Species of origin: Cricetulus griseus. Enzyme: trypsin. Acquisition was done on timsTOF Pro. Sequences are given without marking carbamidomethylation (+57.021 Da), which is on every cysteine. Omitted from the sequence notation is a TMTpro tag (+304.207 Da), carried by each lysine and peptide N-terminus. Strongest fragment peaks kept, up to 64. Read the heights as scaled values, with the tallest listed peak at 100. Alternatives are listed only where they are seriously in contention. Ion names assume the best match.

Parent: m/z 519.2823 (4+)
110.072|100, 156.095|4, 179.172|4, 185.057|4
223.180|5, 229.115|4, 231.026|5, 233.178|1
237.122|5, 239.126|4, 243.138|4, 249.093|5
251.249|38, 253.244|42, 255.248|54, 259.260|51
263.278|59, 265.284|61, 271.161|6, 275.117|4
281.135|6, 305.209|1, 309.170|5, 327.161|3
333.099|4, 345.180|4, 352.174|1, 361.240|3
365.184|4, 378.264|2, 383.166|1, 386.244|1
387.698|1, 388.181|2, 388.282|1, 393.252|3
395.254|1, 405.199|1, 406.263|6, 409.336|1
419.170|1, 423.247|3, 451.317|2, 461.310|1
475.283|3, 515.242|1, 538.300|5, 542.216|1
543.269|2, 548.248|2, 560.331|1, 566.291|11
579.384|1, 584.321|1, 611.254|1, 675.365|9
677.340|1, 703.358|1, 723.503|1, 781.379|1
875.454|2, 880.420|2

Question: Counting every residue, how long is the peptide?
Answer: It contains 12 residues.

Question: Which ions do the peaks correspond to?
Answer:
- y1 +K, 451.32
- y2 +Q, 579.38
- b1 +T, 406.26
- b2 +C, 566.29
- b3 +H, 703.36
- b3++, 352.17
- b4++ +A, 387.70
- a1, 378.26
- a2, 538.30
- a3, 675.37
- imm H, 110.07

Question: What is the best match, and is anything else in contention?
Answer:
- TCHAEIDNLHQK (0.95)

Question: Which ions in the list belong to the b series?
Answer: b1, b2, b3 and b4.

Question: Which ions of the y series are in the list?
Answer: y1 and y2.

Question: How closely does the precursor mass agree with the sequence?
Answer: From the calculated m/z, 519.2803, an error of +3.8 ppm follows.